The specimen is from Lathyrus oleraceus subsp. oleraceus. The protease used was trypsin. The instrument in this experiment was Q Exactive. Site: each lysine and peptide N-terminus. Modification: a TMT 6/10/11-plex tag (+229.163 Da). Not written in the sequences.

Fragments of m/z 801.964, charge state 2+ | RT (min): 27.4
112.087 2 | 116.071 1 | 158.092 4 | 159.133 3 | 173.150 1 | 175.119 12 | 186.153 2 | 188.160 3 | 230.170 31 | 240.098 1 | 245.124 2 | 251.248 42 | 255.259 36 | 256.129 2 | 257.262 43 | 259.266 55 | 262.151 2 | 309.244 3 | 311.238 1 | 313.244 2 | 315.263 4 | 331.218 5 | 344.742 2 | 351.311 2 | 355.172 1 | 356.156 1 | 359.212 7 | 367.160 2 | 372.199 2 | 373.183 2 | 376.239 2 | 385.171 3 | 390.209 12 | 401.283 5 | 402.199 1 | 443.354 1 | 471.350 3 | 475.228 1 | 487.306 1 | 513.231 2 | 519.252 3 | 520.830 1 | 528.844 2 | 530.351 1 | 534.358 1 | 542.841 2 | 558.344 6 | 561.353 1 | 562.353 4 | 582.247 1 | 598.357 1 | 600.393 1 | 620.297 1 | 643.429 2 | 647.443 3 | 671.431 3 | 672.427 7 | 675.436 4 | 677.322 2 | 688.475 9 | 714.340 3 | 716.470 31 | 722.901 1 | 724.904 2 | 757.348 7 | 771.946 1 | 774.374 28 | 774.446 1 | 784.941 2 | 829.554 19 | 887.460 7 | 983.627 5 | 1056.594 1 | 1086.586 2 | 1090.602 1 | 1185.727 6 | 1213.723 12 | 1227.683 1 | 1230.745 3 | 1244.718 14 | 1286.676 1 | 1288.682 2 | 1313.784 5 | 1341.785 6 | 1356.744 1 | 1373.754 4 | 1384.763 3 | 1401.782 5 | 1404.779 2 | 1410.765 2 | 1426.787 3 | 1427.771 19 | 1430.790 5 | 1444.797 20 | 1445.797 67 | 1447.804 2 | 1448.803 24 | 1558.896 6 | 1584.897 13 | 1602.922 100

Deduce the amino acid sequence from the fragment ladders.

Precursor record: m/z 801.964 | charge 2+ | neutral mass 1601.913 Da.

The y series goes from the C-terminus, and its starting value is water plus a proton (19.018):
y1 175.119: +156.101 = R
y2 262.151: +87.032 = S
y3 390.209: +128.058 = Q
y4 519.252: +129.043 = E
y5 620.297: +101.045 = T
y6 677.322: +57.025 = G
y7 774.374: +97.052 = P
y8 887.460: +113.086 = L/I
y9 1244.718: +357.258 = K(+229.16)
MH+ - last y ion: 358.20 = E with the terminal +229.16

Reading the b ions from the N-terminus, with a proton (1.007) as the start:
b1 359.212: +358.205 = E with the terminal +229.16
b2 716.470: +357.258 = K(+229.16)
b3 829.554: +113.084 = L/I
b5 983.627: +154.073 = possibly G + P
b7 1213.723: +230.096 = possibly E + T, or M + V
b8 1341.785: +128.062 = Q
Mass difference, last b ion to MH+ minus H2O: 243.13 = possibly R + S

Answer: the peptide is EKIPGTEQSR, with calculated mass 1601.914 Da. The mass differences alone cannot distinguish L from I.

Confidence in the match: near certain, 99%
Explained peaks:
175.119 → y1
262.151 → y2
390.209 → y3
519.252 → y4
620.297 → y5
677.322 → y6
774.374 → y7
887.460 → y8
1244.718 → y9
359.212 → b1
716.470 → b2
829.554 → b3
983.627 → b5
542.841 → b6++
1213.723 → b7
1341.785 → b8
158.092 → y1-NH3
245.124 → y2-NH3
372.199 → y3-H2O
373.183 → y3-NH3
757.348 → y7-NH3
1227.683 → y9-NH3
598.357 → b7-H2O++
331.218 → a1
688.475 → a2
1185.727 → a7
1313.784 → a8
1602.922 → precursor
256.129 → int(PGT)
385.171 → int(PGTE)
513.231 → int(PGTEQ)
112.087 → imm R-NH3
230.170 → intact tag